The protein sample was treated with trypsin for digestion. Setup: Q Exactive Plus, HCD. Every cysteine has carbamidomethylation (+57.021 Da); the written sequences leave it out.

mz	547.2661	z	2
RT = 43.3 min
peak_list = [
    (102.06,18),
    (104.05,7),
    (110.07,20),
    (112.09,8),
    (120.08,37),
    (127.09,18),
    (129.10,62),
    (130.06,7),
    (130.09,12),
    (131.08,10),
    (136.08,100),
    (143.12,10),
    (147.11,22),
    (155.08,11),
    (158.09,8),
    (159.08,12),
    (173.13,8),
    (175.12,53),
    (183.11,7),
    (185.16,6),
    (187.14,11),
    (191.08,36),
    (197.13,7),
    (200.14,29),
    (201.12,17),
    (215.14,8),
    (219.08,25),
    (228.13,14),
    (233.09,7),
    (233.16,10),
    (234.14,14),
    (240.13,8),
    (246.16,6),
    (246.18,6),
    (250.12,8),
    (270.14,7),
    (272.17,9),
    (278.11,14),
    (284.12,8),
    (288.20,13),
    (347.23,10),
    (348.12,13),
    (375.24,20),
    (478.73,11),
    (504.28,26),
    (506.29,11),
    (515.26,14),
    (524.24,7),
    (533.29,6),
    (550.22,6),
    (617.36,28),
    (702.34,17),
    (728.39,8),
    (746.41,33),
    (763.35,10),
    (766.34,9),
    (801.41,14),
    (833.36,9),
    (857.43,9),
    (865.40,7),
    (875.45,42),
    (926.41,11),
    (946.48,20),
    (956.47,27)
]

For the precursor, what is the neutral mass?
Subtract 1.00728 from the m/z and multiply the result by 2: 1092.518 Da.

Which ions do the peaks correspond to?
175.12 y1 +R; 288.20 y2 +L; 375.24 y3 +S; 504.28 y4 +E; 617.36 y5 +L; 746.41 y6 +E; 875.45 y7 +E; 946.48 y8 +A; 219.08 b2 +M(ox)A; 348.12 b3 +E; 158.09 y1-17; 728.39 y6-18; 155.08 b2-64; 284.12 b3-64; 191.08 a2; 515.26 prec-64(2+); 102.06 imm(E); 104.05 imm(M); 112.09 imm(R-17)

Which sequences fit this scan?
1. M(ox)AEELESLR (confidence 0.99)

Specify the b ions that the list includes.
b2 and b3.